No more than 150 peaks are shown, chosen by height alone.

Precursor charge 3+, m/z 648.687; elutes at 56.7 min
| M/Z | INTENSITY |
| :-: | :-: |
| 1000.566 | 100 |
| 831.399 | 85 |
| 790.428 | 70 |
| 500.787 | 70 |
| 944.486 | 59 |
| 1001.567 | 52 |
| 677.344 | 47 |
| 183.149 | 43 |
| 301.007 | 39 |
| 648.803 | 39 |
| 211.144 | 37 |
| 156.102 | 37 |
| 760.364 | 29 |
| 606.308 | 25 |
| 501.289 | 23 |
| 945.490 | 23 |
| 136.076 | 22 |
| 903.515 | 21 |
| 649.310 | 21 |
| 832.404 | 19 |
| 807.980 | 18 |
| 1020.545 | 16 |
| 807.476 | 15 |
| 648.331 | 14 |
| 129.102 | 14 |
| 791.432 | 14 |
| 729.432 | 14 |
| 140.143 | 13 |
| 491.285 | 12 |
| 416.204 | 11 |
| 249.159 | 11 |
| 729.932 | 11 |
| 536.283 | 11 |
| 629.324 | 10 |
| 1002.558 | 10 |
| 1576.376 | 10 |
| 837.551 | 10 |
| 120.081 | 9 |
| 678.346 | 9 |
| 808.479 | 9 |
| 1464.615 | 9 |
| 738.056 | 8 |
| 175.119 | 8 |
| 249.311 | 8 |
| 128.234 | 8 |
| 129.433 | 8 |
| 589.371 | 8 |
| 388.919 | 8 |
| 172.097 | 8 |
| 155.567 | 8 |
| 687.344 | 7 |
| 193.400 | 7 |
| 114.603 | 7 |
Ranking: {"KEGGLGSMAIPLLADK(+72.02)SGK": "probable"}
Calculated monoisotopic mass: 1943.0398 Da; Matched intensity: 64%; Bonds covered: 9 of 18; Source protein: thioredoxin-dependent peroxiredoxin (LOC113218034, A0A6J1TKC8)
Fragment assignments: 129.10 (y1-H2O); 183.15 (int. IP-CO); 211.14 (int. IP); 416.20 (b9 2+); 491.29 (y4); 500.79 (y9 2+); 501.29 (y9 2+ iso1); 606.31 (y5); 629.32 (b7); 677.34 (y6); 678.35 (y6 iso1); 760.36 (b8); 790.43 (y7); 791.43 (y7 iso1); 831.40 (b9); 832.40 (b9 iso1); 903.52 (y8); 944.49 (b10); 945.49 (b10 iso1); 1000.57 (y9); 1001.57 (y9 iso1)

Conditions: The sample derives from Frankliniella sp. BIOUG14947-G11. Peptides were produced with trypsin as the protease. MS2 spectra: HCD, acquired on Q Exactive HF.